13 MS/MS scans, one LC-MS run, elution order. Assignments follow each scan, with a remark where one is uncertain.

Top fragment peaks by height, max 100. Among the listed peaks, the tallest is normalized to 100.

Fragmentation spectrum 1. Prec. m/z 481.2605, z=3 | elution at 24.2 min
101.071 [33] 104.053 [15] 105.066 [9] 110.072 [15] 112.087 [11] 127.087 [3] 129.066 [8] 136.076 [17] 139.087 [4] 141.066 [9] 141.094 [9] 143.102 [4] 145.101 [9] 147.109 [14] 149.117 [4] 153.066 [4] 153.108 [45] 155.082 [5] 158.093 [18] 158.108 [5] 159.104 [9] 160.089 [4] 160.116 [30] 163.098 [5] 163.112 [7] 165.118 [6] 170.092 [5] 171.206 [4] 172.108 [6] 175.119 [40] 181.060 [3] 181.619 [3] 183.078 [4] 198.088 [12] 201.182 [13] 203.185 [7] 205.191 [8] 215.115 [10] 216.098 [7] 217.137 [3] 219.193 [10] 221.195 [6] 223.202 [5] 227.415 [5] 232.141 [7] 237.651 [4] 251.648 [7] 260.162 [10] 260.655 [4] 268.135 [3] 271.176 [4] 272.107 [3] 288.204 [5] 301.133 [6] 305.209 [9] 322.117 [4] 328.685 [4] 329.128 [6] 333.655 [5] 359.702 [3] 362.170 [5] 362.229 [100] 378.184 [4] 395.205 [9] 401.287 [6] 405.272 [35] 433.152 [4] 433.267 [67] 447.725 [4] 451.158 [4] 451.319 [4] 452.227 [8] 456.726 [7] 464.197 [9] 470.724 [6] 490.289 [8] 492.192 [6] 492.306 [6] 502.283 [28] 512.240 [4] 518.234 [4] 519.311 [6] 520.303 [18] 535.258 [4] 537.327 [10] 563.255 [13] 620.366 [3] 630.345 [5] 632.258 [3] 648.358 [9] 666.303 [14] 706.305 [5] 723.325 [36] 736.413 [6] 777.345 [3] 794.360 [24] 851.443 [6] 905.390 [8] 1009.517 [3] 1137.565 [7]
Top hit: (+304.21)-GAGTDD(-18.01)HTLIR, 0.50 / (+304.21)-GAGTDDHT(-18.01)LIR, 0.20 / (+304.21)-GAGTD(-18.01)DHTLIR, 0.10 / (+304.21)-GAGT(-18.01)DDHTLIR, 0.05
Explained peaks (best match):
110.072,H immonium
112.087,R-NH3 immonium
158.093,y(1)-NH3
175.119,y(1)
271.176,y(2)-NH3
288.204,y(2)
359.702,y(6)-H2O^2+
362.229,b(1)
401.287,y(3)
405.272,a(2)
433.267,b(2)
451.158,int. TDD(-18.01)H
470.724,b(7)^2+
490.289,b(3)
512.240,b(8)-H2O^2+
736.413,y(6)
851.443,y(7)
1009.517,y(9)

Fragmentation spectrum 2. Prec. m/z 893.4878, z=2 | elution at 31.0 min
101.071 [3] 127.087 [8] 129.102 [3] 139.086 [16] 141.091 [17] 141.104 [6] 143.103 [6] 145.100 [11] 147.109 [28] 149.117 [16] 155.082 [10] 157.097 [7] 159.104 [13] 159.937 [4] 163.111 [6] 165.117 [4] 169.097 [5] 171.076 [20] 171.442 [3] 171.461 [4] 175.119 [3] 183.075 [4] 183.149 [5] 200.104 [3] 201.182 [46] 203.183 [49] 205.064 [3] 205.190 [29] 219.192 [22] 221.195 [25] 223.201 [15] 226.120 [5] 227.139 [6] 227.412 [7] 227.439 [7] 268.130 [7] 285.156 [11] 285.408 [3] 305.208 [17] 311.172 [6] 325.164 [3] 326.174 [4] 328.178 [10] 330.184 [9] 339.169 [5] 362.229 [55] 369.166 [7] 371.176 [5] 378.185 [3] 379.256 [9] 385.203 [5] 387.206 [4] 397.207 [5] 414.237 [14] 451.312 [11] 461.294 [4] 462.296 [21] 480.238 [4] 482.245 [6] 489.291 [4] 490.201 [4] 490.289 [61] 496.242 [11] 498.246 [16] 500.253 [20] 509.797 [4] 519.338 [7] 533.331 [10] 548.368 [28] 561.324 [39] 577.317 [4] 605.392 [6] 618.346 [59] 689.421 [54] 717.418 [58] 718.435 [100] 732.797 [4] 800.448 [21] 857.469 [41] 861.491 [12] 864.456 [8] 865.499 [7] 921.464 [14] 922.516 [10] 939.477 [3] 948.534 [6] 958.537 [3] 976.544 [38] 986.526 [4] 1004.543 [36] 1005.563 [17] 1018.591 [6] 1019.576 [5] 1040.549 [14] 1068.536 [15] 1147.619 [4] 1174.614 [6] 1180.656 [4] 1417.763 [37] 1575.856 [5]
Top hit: (+304.21)-GQAGVM(+15.99)GFP(+15.99)GPK(+304.21), 0.90
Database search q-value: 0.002
Explained peaks:
101.071,Q immonium
305.208,intact tag
362.229,b(1)
451.312,y(1)
462.296,a(2)
490.289,b(2)
533.331,a(3)
548.368,y(2)
561.324,b(3)
605.392,y(3)
618.346,b(4)
689.421,a(5)
717.418,b(5)
718.435,y(4)
800.448,b(6)-CH4SO
857.469,b(7)-CH4SO
861.491,p-CH4SO^2+
864.456,b(6)
865.499,y(5)
921.464,b(7)
922.516,y(6)
1004.543,b(8)-CH4SO
1005.563,y(7)-CH4SO
1068.536,b(8)

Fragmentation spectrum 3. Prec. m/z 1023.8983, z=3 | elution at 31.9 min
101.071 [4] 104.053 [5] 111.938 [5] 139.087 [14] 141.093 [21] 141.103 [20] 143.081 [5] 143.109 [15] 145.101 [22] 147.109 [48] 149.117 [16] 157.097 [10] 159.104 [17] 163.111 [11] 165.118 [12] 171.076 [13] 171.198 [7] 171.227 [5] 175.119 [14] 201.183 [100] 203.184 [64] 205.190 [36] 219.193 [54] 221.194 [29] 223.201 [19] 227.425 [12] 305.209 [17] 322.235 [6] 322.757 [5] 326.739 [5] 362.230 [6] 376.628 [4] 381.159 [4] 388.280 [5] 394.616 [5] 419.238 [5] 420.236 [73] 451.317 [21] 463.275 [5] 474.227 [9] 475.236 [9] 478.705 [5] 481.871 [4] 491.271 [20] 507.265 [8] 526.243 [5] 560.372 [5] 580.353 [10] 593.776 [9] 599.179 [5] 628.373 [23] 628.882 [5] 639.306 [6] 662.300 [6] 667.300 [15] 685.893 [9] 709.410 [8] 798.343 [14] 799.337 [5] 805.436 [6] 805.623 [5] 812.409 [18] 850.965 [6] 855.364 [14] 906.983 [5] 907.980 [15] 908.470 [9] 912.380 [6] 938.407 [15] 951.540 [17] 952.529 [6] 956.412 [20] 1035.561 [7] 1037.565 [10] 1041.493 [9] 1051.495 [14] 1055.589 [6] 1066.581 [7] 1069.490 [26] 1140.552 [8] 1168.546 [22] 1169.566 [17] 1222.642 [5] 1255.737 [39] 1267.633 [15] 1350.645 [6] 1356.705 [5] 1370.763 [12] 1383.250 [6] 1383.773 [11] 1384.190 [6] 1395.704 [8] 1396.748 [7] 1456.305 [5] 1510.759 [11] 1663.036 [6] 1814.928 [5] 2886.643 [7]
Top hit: (+304.21)-DSC(+57.02)MGTLVVK(+304.21)N(+0.98)GGK(+304.21)EEK(+304.21), 0.90
Explained peaks:
104.053,M immonium
305.209,intact tag
420.236,b(1)
451.317,y(1)
507.265,b(2)
580.353,y(2)
628.373,y(6)^2+
639.306,a(3)
667.300,b(3)
685.893,y(7)^2+
709.410,y(3)
798.343,b(4)
855.364,b(5)
907.980,b(11)^2+
938.407,b(6)-H2O
956.412,b(6)
1041.493,a(7)
1051.495,b(7)-H2O
1069.490,b(7)
1168.546,b(8)
1255.737,y(6)
1267.633,b(9)
1370.763,y(7)
1814.928,b(11)

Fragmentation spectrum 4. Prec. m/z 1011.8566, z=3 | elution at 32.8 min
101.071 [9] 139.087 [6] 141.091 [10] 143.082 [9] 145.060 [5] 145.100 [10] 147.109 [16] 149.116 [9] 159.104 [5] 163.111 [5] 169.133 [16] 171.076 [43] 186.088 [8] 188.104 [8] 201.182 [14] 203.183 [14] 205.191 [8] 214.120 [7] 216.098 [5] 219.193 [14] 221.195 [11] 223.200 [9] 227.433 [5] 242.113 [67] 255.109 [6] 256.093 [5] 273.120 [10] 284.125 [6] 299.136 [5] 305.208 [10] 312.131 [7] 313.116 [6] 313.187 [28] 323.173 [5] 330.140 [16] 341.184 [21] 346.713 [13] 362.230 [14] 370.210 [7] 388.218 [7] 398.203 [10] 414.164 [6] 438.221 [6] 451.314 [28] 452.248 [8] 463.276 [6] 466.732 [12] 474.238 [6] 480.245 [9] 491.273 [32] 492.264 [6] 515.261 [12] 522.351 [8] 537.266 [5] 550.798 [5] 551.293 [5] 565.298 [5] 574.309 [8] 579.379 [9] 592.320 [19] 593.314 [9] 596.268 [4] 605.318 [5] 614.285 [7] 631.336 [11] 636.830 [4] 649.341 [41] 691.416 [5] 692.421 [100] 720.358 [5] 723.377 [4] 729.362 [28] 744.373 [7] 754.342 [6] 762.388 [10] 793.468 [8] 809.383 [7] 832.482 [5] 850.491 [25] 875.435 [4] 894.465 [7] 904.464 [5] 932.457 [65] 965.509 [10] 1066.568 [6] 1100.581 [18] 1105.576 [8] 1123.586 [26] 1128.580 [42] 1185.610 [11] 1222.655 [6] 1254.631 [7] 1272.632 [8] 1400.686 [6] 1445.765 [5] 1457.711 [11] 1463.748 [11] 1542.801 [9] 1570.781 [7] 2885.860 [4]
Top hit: (+304.21)-GETGP(+15.99)P(+15.99)GPVGSQGLP(+15.99)GAVGTDGTP(+15.99)GAK(+304.21), 0.75 / anything else, 0.25
Explained peaks:
101.071,Q immonium
143.082,int. GP(+15.99)-CO
145.060,int. GS
171.076,int. GP(+15.99)
186.088,int. QG
188.104,int. SQ-CO
216.098,int. SQ
242.113,int. P(+15.99)GA
284.125,int. GP(+15.99)P(+15.99)
305.208,intact tag
330.140,int. GSQG
346.713,y(4)^2+
362.230,b(1)
398.203,int. P(+15.99)GAVG
451.314,y(1)
463.276,a(2)
480.245,int. P(+15.99)P(+15.99)GPV
491.273,b(2)
522.351,y(2)
537.266,int. P(+15.99)P(+15.99)GPVG
574.309,b(3)-H2O
579.379,y(3)
592.320,b(3)
631.336,b(4)-H2O
649.341,b(4)
692.421,y(4)
723.377,y(13)-H2O^2+
744.373,b(5)-H2O
762.388,b(5)
793.468,y(5)
832.482,y(6)-H2O
850.491,y(6)
875.435,b(6)
904.464,a(7)
932.457,b(7)
965.509,y(7)
1066.568,y(8)
1100.581,a(9)
1105.576,y(9)-H2O
1123.586,y(9)
1128.580,b(9)
1185.610,b(10)
1222.655,y(10)
1254.631,b(11)-H2O
1272.632,b(11)
1400.686,b(12)
1445.765,y(13)-H2O
1457.711,b(13)
1463.748,y(13)
1542.801,a(14)
1570.781,b(14)

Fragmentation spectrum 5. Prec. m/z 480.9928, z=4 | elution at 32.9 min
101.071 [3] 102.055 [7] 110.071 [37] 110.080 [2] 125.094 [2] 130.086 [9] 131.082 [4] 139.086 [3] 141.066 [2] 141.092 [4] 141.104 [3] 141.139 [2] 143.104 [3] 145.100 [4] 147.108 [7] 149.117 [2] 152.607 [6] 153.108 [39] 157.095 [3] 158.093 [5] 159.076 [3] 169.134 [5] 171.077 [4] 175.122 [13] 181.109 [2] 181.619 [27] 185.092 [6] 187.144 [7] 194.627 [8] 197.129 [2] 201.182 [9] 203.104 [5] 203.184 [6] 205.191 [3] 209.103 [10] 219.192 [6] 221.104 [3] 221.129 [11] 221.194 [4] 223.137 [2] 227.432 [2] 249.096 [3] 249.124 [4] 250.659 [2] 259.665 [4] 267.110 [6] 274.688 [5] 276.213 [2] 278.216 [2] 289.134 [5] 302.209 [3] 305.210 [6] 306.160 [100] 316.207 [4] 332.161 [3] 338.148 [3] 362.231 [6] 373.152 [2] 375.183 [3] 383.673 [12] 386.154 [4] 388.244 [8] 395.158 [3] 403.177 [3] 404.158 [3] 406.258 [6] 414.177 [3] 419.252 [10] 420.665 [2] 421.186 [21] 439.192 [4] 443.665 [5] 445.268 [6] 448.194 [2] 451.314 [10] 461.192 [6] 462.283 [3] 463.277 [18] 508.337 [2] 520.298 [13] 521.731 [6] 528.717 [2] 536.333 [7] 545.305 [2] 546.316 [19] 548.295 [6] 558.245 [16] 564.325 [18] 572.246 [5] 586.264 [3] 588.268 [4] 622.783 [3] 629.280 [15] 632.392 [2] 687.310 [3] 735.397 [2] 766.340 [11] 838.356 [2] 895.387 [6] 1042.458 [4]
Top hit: (+304.21)-TGTITTFEHAHN(+0.98)MR, 0.99
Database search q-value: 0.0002 | Protein match: Elongation factor 2 (EEF2, A0A452EIR1)
Explained peaks:
102.055,E immonium
110.071,H immonium
131.082,int. GT-CO
141.066,int. GT-H2O
158.093,y(1)-NH3
159.076,int. GT
175.122,y(1)
181.109,int. HA-CO
185.092,int. TT-H2O
203.104,int. TT
209.103,int. HA
221.129,int. TF-CO
249.096,int. EH-H2O
249.124,int. TF
267.110,int. EH
289.134,y(2)-NH3
305.210,intact tag
306.160,y(2)
338.148,int. EHA
383.673,y(6)^2+
403.177,y(3)-H2O
404.158,y(3)-NH3
406.258,b(1)
414.177,int. FEH
421.186,y(3)
439.192,y(7)-H2O^2+
445.268,b(2)-H2O
448.194,y(7)^2+
461.192,int. HAHN(+0.98)
463.277,b(2)
521.731,y(8)^2+
536.333,a(3)
546.316,b(3)-H2O
558.245,y(4)
564.325,b(3)
572.246,y(9)^2+
622.783,y(10)^2+
629.280,y(5)
766.340,y(6)
895.387,y(7)
1042.458,y(8)

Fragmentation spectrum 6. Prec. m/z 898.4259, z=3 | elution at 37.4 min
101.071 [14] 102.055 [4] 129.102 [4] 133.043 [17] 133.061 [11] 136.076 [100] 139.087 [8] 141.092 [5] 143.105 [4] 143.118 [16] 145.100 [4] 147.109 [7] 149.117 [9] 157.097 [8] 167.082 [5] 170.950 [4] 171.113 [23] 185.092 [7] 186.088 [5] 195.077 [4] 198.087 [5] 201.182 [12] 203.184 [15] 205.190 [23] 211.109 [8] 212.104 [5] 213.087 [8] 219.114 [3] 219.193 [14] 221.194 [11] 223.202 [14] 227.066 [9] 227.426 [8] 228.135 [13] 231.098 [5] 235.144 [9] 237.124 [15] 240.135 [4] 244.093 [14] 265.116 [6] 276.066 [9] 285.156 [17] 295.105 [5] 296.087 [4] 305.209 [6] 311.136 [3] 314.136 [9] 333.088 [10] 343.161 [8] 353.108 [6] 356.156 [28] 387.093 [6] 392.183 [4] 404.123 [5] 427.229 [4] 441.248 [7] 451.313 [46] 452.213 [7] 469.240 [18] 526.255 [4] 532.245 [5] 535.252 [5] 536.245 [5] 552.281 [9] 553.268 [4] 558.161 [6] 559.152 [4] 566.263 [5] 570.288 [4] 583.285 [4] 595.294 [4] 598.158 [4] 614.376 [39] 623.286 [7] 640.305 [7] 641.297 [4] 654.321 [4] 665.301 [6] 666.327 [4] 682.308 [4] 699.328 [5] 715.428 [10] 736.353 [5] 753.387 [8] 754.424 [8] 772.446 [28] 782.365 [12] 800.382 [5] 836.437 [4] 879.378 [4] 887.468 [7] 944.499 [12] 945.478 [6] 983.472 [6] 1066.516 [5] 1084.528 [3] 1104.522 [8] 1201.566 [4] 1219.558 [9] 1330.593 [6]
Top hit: VANPSGNLTETYVQDC(+57.02)GDGTYK(+304.21), 0.99
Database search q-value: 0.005
Explained peaks:
101.071,Q immonium
102.055,E immonium
133.043,C(cam) immonium
136.076,Y immonium
143.118,a(2)
157.097,int. PS-CO
167.082,int. PS-H2O
171.113,b(2)
185.092,int. PS
186.088,int. AN
212.104,int. NP
213.087,int. TE-H2O
228.135,int. NL
231.098,int. TE
237.124,int. TY-CO
244.093,int. QD
265.116,int. TY
276.066,int. DC(+57.02)
285.156,b(3)
333.088,int. DC(+57.02)G
343.161,int. VQD
356.156,int. NPSG
404.123,int. QDC(+57.02)
441.248,a(5)
451.313,y(1)
452.213,b(5)-NH3
469.240,b(5)
526.255,b(6)
570.288,int. PSGNLT
614.376,y(2)
623.286,b(7)-NH3
640.305,b(7)
665.301,y(9)-H2O^2+
715.428,y(3)
736.353,b(8)-NH3
753.387,b(8)
772.446,y(4)
836.437,b(9)-H2O
887.468,y(5)
944.499,y(6)
983.472,b(10)
1066.516,b(11)-H2O
1084.528,b(11)
1104.522,y(7)
1201.566,y(8)-H2O
1219.558,y(8)
1330.593,y(9)-NH3

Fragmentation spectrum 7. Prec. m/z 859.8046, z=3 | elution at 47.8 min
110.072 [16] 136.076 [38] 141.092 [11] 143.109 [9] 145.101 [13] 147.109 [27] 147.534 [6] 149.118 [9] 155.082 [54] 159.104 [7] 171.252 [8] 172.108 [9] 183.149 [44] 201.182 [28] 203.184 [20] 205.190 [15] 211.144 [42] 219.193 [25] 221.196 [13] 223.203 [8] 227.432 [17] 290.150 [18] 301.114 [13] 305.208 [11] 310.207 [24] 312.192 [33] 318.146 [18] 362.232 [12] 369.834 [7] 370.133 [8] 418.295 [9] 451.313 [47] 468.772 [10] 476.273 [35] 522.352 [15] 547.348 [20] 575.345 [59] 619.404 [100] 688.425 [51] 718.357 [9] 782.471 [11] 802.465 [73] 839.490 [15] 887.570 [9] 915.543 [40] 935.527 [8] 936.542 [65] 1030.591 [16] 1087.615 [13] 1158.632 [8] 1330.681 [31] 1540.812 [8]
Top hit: (+304.21)-GNVLNLN(+0.98)GAGDPLTPGYPAK(+304.21), 0.99
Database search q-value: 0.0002
Explained peaks:
136.076,Y immonium
155.082,int. PG
183.149,int. PL-CO
211.144,int. PL
301.114,int. N(+0.98)GAG
305.208,intact tag
310.207,y(3)^2+
312.192,int. PLT
362.232,b(1)
451.313,y(1)
468.772,y(6)^2+
476.273,b(2)
522.352,y(2)
547.348,a(3)
575.345,b(3)
619.404,y(3)
688.425,b(4)
782.471,y(4)
802.465,b(5)
839.490,y(5)
915.543,b(6)
936.542,y(6)
1030.591,b(7)
1087.615,b(8)
1158.632,b(9)
1330.681,b(11)
1540.812,b(13)

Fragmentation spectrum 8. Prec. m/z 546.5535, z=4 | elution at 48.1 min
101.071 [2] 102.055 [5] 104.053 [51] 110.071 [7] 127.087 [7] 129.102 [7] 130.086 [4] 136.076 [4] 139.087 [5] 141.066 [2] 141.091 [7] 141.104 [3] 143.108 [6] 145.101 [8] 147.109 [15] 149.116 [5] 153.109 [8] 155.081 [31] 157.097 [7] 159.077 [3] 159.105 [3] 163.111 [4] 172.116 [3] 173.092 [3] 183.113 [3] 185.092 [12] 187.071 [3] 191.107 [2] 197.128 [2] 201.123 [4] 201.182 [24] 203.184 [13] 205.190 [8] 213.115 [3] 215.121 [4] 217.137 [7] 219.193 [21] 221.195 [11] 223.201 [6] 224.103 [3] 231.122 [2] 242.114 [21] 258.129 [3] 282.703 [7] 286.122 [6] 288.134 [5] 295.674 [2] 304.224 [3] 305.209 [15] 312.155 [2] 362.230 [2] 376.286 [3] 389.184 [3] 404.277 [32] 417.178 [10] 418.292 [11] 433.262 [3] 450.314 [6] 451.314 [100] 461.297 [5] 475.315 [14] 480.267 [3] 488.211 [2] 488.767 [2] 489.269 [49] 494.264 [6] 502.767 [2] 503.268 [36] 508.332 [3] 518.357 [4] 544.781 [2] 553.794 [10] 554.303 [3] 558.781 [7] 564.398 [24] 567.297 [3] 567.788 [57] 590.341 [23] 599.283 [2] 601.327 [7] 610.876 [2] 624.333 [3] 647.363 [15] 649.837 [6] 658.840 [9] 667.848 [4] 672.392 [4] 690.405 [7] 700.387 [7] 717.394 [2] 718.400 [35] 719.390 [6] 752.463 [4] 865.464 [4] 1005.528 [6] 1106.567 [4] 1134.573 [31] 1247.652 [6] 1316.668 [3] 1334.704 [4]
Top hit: (+304.21)-VAN(-17.03)GAFTGEISPGMIK(+304.21), 0.70 / anything else, 0.30
Explained peaks:
102.055,E immonium
104.053,M immonium
224.103,int. SPG-H2O
242.114,int. SPG
282.703,y(2)^2+
286.122,int. PGM
305.209,intact tag
376.286,a(1)
404.277,b(1)
451.314,y(1)
475.315,b(2)
564.398,y(2)
672.392,a(5)
700.387,b(5)
752.463,y(4)
1005.528,b(8)
1106.567,a(9)
1134.573,b(9)
1247.652,b(10)
1316.668,b(11)-H2O
1334.704,b(11)

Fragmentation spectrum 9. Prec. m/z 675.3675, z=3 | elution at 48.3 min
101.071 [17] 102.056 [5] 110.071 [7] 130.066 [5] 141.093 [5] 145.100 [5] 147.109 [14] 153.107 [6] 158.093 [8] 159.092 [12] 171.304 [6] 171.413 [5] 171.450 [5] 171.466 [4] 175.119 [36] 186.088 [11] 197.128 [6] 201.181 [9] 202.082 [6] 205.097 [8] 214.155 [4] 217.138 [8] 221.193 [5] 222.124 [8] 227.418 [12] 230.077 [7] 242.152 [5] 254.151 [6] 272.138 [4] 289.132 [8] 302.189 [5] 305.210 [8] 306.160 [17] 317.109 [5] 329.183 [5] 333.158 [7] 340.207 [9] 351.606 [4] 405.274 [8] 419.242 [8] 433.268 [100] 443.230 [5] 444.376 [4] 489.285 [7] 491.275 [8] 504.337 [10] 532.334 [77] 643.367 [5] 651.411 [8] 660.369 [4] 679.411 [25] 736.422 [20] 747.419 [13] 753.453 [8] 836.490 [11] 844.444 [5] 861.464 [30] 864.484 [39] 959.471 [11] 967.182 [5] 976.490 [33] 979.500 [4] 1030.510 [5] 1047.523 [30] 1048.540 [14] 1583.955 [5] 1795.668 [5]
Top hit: (+304.21)-QVFGQLAN(+0.98)NSQLIMR, 0.90
Explained peaks:
101.071,Q immonium
158.093,y(1)-NH3
175.119,y(1)
186.088,int. GQ
202.082,int. NS
205.097,int. FG
230.077,int. N(+0.98)N
289.132,y(2)-NH3
305.210,intact tag
306.160,y(2)
317.109,int. N(+0.98)NS
329.183,int. SQL
333.158,int. FGQ
405.274,a(1)
419.242,y(3)
433.268,b(1)
504.337,a(2)
532.334,b(2)
643.367,y(5)-NH3
651.411,a(3)
679.411,b(3)
736.422,b(4)
747.419,y(6)
836.490,a(5)
844.444,y(7)-NH3
861.464,y(7)
864.484,b(5)
959.471,y(8)-NH3
976.490,y(8)
1030.510,y(9)-NH3
1047.523,y(9)

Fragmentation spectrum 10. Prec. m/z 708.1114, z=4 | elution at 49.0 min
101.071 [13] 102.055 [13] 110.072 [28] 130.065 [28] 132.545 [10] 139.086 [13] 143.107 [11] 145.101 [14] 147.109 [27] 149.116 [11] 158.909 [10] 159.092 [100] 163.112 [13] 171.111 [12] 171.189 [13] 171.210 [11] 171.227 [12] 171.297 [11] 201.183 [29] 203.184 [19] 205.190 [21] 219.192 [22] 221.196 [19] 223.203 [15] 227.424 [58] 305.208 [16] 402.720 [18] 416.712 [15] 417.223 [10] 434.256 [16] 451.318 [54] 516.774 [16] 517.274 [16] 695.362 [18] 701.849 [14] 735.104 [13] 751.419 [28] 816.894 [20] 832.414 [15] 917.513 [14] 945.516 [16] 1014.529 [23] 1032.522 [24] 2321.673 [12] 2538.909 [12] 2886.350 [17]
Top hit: (+304.21)-EGFGHLSPTGN(+0.98)TEFWLGNEK(+304.21), 0.90
Explained peaks:
102.055,E immonium
110.072,H immonium
159.092,W immonium
171.111,int. LG
416.712,b(5)^2+
434.256,b(1)
451.318,y(1)
516.774,b(7)^2+
517.274,b(7)^2+ 13C
695.362,b(4)
701.849,b(11)^2+
751.419,y(4)
816.894,b(13)^2+
832.414,b(5)
917.513,a(6)
945.516,b(6)
1014.529,b(7)-H2O
1032.522,b(7)

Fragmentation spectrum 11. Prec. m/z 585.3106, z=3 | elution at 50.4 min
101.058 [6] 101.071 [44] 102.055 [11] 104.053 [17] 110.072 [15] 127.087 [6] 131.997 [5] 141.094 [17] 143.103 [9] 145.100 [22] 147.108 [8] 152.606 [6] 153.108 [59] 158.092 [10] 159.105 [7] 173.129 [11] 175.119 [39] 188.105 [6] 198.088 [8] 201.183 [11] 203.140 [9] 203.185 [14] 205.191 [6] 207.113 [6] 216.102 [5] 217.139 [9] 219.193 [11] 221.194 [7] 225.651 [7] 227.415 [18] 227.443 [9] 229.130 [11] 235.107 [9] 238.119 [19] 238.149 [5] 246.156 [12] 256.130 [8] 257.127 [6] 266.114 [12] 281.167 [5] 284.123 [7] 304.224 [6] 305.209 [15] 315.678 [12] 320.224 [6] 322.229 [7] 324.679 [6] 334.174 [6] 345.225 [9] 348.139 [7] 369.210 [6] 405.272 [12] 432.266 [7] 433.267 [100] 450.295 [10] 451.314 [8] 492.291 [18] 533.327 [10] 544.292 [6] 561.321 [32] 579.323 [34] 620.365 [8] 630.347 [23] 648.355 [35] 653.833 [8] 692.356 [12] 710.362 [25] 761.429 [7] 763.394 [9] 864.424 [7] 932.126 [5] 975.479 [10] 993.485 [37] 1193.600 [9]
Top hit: none found

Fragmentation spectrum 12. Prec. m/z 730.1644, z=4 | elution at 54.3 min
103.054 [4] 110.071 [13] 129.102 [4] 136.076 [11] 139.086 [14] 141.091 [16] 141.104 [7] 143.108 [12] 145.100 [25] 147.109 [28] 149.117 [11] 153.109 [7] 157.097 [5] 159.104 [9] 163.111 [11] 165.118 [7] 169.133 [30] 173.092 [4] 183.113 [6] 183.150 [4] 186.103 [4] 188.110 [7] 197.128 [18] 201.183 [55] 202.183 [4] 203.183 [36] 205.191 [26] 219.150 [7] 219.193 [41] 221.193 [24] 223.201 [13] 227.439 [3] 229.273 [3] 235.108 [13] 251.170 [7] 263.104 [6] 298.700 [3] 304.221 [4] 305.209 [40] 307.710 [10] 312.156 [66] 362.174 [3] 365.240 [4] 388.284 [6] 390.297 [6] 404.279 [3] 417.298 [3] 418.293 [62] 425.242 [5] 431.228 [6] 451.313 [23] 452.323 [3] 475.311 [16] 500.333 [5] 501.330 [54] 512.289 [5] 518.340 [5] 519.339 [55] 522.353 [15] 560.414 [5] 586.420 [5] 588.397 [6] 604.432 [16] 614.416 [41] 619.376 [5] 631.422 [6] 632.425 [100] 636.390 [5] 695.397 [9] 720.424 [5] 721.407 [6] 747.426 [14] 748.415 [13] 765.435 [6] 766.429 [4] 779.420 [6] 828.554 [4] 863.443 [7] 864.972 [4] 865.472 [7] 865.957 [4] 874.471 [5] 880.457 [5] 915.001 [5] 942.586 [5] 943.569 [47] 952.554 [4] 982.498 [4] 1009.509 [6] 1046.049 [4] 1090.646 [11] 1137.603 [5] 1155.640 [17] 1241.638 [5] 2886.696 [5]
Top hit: unidentified

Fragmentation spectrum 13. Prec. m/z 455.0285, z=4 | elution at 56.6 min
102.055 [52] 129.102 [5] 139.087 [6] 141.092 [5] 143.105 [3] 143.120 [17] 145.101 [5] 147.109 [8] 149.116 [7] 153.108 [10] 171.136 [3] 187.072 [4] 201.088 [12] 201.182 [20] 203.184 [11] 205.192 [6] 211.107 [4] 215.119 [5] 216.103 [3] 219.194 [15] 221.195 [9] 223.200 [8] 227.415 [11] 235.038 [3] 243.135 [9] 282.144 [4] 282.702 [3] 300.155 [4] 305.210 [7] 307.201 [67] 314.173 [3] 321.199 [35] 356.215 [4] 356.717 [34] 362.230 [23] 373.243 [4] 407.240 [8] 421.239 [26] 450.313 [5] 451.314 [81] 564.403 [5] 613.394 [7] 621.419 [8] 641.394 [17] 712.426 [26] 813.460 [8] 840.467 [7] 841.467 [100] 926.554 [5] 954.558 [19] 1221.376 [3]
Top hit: (+304.21)-GPT(-18.01)VAEILEGLK(+304.21), 0.85 / anything else, 0.15
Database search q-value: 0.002 | Protein match: Serpin domain-containing protein (LOC102174926, A0A452DZU0)
Explained peaks:
102.055,E immonium
282.144,int. VAE-H2O
282.702,y(2)^2+
300.155,int. VAE
305.210,intact tag
356.215,int. EIL
362.230,b(1)
451.314,y(1)
564.403,y(2)
613.394,a(4)
621.419,y(3)
641.394,b(4)
712.426,b(5)
841.467,b(6)
926.554,a(7)
954.558,b(7)

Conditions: The biological source of the sample is Capra hircus. Experimental condition: strain: Anhui white goat; material: ovary; itraq mix: prepubertal and pubertal ovaries. The peptides come from proteins digested with trypsin. MS used: Q Exactive HF.